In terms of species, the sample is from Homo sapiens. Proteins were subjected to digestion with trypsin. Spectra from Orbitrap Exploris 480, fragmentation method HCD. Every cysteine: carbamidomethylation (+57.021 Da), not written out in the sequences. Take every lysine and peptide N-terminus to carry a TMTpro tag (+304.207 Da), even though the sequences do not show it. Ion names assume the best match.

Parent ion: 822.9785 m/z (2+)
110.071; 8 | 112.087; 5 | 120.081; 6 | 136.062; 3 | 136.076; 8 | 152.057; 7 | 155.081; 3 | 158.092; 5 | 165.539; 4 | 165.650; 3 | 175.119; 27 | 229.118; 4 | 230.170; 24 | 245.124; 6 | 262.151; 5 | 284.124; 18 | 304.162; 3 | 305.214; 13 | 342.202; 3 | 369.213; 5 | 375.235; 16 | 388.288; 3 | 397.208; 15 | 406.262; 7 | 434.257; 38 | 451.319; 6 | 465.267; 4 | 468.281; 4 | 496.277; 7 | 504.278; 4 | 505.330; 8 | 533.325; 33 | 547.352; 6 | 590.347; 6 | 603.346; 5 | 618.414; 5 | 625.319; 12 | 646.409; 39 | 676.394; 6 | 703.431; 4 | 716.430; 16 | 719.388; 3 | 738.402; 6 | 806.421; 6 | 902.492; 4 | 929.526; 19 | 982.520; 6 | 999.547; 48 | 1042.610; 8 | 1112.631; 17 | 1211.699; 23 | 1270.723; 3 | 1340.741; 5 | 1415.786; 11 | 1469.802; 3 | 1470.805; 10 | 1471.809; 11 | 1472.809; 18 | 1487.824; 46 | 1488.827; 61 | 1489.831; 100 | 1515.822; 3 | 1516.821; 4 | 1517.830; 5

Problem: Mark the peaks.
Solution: 175.119 -> y1+ +R | 262.151 -> y2+ +S | 375.235 -> y3+ +I | 504.278 -> y4+ +E | 603.346 -> y5+ +V | 716.430 -> y6+ +I | 902.492 -> y8+ +GE | 999.547 -> y9+ +P | 1112.631 -> y10+ +L | 1211.699 -> y11+ +V | 434.257 -> b1+ +E | 533.325 -> b2+ +V | 646.409 -> b3+ +L | 929.526 -> b6+ +PGE | 1042.610 -> b7+ +I | 1270.723 -> b9+ +VE | 158.092 -> y1-NH3+ | 245.124 -> y2-NH3+ | 982.520 -> y9-NH3+ | 406.262 -> a1+ | 505.330 -> a2+ | 618.414 -> a3+ | 155.081 -> int PG | 229.118 -> int VE | 284.124 -> int PGE | 342.202 -> int EIV | 397.208 -> int LPGE | 496.277 -> int PGEIV | 625.319 -> int PGEIVE | 112.087 -> R-NH3 immonium | 305.214 -> intact tag

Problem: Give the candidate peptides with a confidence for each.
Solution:
#1 EVLPGEIVEISR, 99%

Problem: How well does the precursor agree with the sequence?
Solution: Calculation gives m/z 822.9782, hence an error of +0.3 ppm.

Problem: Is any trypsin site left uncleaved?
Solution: No site was missed.

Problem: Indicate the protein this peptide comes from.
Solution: Amidophosphoribosyltransferase (PPAT, Q06203), residues 249 to 260.